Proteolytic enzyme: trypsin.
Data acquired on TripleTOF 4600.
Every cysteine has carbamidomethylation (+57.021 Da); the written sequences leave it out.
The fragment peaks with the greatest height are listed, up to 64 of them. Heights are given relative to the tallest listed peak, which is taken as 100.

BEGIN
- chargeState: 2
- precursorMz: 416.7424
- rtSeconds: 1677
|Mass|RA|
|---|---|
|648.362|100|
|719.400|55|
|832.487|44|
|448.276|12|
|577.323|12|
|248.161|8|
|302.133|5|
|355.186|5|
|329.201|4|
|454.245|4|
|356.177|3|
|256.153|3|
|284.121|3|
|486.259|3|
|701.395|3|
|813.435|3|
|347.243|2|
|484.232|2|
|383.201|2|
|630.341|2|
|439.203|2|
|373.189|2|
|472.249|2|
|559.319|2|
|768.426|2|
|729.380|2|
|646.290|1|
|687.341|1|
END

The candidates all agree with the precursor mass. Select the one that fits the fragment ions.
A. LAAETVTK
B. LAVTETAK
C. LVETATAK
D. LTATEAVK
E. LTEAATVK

Answer: A

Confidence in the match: 99%
Identified fragments:
ion	m/z
y2	248.161
y4	448.276
b5	486.259
y5-H2O	559.319
y5	577.323
y6-H2O	630.341
y6	648.362
y7-H2O	701.395
y7	719.400
precursor	832.487